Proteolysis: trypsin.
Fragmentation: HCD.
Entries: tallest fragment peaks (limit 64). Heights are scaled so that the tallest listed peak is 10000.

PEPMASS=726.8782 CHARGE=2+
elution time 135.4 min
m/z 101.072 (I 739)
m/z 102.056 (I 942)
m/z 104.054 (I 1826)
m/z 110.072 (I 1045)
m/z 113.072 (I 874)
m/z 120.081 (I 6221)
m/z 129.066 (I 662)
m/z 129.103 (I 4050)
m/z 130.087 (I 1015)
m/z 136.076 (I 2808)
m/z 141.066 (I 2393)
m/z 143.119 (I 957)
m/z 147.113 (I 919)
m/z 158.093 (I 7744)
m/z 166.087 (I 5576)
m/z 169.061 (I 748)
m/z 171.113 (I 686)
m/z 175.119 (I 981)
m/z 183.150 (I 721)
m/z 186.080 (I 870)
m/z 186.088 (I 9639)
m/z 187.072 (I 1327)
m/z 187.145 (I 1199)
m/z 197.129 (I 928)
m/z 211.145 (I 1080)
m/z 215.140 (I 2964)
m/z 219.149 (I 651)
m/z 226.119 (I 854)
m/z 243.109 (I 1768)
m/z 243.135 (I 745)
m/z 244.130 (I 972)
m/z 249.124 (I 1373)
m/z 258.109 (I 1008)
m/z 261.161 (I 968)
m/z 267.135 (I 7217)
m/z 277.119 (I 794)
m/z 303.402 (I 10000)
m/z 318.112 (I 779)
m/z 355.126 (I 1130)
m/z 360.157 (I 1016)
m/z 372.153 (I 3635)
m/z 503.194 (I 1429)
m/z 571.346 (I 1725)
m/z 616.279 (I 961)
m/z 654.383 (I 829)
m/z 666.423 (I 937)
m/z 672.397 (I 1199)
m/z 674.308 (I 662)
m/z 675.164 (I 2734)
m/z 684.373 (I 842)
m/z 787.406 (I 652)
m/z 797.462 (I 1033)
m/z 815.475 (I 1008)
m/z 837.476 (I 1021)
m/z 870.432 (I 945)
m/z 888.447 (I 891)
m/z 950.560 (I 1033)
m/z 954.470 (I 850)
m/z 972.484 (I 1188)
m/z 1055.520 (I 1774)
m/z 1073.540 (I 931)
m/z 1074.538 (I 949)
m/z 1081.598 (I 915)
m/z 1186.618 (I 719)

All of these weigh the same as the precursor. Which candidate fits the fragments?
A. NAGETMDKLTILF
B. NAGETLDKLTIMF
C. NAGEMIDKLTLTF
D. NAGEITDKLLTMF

Answer: C
The number of matched b and y ions is 5 for A, 5 for B, 13 for C and 5 for D.

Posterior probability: 0.99
Ion assignments:
  166.087 y1
  267.135 y2
  837.476 y7
  950.560 y8
  1081.598 y9
  186.088 b2
  243.109 b3
  372.153 b4
  503.194 b5
  616.279 b6
  972.484 b9
  1073.540 b10
  1186.618 b11
  249.124 y2-18
  169.061 b2-17
  355.126 b4-17
  954.470 b9-18
  1055.520 b10-18
  158.093 a2
  101.072 int. AG-28
  129.066 int. AG
  187.072 int. GE
  187.145 int. LT-28
  197.129 int. LT-18
  215.140 int. LT
  244.130 int. DK
  258.109 int. AGE
  318.112 int. GEM
  360.157 int. MID
  102.056 immonium E
  104.054 immonium M
  120.081 immonium F
  1074.538 b10 iso1